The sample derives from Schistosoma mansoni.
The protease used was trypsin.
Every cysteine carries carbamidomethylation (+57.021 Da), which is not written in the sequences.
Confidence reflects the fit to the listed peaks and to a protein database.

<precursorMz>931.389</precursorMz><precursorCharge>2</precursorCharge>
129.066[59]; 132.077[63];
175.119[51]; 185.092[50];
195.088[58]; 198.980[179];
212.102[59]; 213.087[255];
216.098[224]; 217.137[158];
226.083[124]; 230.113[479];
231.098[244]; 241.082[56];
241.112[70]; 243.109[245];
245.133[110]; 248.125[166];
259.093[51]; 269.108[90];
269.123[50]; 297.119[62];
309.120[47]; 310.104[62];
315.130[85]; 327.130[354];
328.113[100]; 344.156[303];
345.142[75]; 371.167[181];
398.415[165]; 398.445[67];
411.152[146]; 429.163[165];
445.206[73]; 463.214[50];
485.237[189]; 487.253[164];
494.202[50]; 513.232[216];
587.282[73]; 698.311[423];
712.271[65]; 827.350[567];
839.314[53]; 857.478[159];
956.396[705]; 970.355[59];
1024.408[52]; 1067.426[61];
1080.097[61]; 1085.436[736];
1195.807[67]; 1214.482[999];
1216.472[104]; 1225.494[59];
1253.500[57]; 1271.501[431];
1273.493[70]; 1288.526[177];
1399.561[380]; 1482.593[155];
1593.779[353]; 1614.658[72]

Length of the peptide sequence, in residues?
Residue count: 16.

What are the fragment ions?
248.125: y2 +QT
463.214: y4 +TN
245.133: b2 +MI
513.232: b4 +MH
698.311: b6 +GQ
827.350: b7 +E
956.396: b8 +E
1085.436: b9 +E
1214.482: b10 +E
1271.501: b11 +G
1399.561: b12 +Q
1614.658: b14 +TN
230.113: y2-H2O
231.098: y2-NH3
344.156: y3-H2O
345.142: y3-NH3
445.206: y4-H2O
1067.426: b9-H2O
1253.500: b11-H2O
1482.593: b13-H2O
217.137: a2
485.237: a4
195.088: int HG
216.098: int TN
241.082: int EE-H2O
241.112: int MH-CO
243.109: int NQ
259.093: int EE
269.108: int MH
297.119: int GQE-H2O
315.130: int GQE

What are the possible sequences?
MIMHGQEEEEGQTNQT [99%]

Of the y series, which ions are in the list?
y2 and y4.